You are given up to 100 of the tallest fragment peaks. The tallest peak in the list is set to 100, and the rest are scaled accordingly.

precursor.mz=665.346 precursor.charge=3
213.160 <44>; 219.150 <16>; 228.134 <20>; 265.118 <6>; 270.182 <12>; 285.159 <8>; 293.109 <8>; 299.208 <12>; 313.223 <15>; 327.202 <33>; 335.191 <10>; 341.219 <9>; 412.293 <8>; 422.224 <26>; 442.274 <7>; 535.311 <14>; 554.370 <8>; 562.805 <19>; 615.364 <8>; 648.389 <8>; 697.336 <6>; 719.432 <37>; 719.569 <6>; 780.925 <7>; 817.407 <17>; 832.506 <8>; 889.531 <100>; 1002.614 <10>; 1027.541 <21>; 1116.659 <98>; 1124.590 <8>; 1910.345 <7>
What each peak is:
ion	m/z
a2	265.12
b2	293.11
y10 2+	562.81
y7	817.41
y9	1027.54
y10	1124.59
Sequence: YETLSYLPPLSDQQIAR [strong]
Modifications: none
Formula: C90H140N22O29
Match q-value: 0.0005
Neutral mass: 1993.016 Da
Stretches of unproven order: Y1-E2, T3-L7, P9-L10, S11-R17

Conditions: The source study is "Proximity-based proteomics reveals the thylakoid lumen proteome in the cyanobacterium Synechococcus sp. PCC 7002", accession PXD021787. The study's record names Synechococcus sp. and Picosynechococcus sp. PCC 7002. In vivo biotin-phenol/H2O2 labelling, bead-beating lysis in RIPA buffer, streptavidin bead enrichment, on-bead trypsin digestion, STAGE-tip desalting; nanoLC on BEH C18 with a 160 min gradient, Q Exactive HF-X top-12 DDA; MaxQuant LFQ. Conditions of this sample: strain: PCC 7002; material: cells; medium: A+ medium, 37 °C, continuous light; treatment: biotin-phenol 2.5 mM 30 min then H2O2 10 mM 1 min (APEX2 labelling); extract: streptavidin enrichment of biotinylated proteins, on-bead trypsin digest. Protein digestion was performed with trypsin. The experiment used Q Exactive HF-X as its mass spectrometer. Note that fragments of known charge are reported as if singly charged.